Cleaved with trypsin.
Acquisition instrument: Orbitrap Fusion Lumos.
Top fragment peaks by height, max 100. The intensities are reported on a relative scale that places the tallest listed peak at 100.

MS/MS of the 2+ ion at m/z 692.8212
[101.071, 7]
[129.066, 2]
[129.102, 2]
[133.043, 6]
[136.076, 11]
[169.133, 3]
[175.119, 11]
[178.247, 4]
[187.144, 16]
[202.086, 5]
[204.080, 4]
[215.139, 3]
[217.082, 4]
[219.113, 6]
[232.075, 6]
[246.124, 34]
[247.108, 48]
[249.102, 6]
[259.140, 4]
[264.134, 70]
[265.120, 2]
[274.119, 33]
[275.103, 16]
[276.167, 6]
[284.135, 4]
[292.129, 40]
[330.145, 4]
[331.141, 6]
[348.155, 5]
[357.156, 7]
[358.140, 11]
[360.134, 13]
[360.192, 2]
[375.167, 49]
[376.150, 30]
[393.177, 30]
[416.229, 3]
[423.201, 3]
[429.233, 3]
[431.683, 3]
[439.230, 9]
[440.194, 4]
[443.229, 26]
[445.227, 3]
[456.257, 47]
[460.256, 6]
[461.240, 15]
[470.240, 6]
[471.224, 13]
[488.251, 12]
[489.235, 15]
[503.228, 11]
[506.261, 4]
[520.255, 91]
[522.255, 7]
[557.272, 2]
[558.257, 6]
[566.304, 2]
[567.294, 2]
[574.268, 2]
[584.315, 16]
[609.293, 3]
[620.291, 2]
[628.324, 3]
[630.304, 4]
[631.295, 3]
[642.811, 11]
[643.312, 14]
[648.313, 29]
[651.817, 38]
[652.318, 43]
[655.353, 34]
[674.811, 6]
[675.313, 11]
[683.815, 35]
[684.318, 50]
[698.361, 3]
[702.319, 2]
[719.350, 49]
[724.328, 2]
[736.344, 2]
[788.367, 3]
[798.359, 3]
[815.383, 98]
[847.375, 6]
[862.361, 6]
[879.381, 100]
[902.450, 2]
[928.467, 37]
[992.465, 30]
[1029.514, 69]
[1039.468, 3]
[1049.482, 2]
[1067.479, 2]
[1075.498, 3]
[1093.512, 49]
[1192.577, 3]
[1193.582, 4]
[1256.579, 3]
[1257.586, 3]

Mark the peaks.
101.071 a1; 133.043 C(cam) immonium; 136.076 Y immonium; 175.119 y1; 187.144 internal TI-CO; 204.080 internal C[+57.0215]A-CO; 215.139 internal TI; 232.075 internal C[+57.0215]A; 247.108 internal YT-H2O; 259.140 y2-NH3; 264.134 a2; 265.120 internal YT; 274.119 b2-H2O; 275.103 b2-NH3; 276.167 y2; 292.129 b2; 360.134 internal C[+57.0215]AQ; 375.167 b3-H2O; 376.150 b3-NH3; 393.177 b3; 423.201 y3; 431.683 y7-NH3^2+; 440.194 y7^2+; 456.257 y4-CH4SO; 488.251 b4-H2O; 489.235 b4-NH3; 503.228 y4-NH3; 506.261 b4; 520.255 y4; 584.315 y5-CH4SO; 630.304 y5-H2O; 648.313 y5; 655.353 y6-CH4SO; 683.815 precursor-H2O^2+; 684.318 precursor-H2O^2+ iso1; 702.319 y6-NH3; 719.350 y6; 815.383 y7-CH4SO; 847.375 b7-H2O; 862.361 y7-NH3; 879.381 y7; 928.467 y8-CH4SO; 992.465 y8; 1029.514 y9-CH4SO; 1075.498 y9-H2O; 1093.512 y9; 1192.577 y10-CH4SO; 1193.582 y10-CH4SO iso1; 1256.579 y10; 1257.586 y10 iso1

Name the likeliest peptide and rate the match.
QYTIC[+57.0215]AQPM[+15.9949]TR
Chance of being right: 0.99

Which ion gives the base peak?
The ion observed at m/z 879.381 is y7. It represents the last 7 residues (CAQPMTR), charge 1+.